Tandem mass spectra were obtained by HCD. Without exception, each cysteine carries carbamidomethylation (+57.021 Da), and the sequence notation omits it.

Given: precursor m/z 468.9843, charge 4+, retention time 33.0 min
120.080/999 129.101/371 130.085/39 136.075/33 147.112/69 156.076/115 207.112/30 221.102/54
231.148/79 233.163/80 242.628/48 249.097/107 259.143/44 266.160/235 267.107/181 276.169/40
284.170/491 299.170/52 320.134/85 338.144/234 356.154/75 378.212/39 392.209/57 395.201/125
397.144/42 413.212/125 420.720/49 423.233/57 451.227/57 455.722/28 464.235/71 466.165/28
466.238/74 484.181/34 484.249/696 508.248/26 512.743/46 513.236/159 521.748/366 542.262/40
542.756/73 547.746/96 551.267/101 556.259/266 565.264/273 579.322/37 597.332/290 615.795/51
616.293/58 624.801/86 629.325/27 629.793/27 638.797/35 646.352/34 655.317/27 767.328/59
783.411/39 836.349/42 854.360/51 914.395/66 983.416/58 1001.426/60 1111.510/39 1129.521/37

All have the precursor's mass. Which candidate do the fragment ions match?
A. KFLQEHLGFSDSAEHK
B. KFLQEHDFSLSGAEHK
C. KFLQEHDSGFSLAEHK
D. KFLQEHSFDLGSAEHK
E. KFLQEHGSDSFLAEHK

Option: E; peptide: KFLQEHGSDSFLAEHK.

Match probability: 99%
Assignments:
120.080  F immonium
129.101  y1-18
130.085  y1-17
147.112  y1
207.112  y3(2+)
242.628  y4(2+)
249.097  internal EH-18
259.143  b2-17
266.160  y2-18
267.107  internal EH
276.169  b2
284.170  y2
299.170  y5(2+)
320.134  internal AEH-18
338.144  internal AEH
392.209  b6(2+)
395.201  y3-18
397.144  internal HGSD
413.212  y3
420.720  b7(2+)
451.227  internal LAEH
455.722  b8-17(2+)
464.235  b8(2+)
466.238  y4-18
484.249  y4
508.248  y9-18(2+)
512.743  b9-18(2+)
513.236  b9-17(2+)
521.748  b9(2+)
556.259  b10-18(2+)
565.264  b10(2+)
579.322  y5-18
597.332  y5
629.325  b5-17
629.793  b11-18(2+)
638.797  b11(2+)
646.352  b5
783.411  b6
1111.510  b10-18
1129.521  b10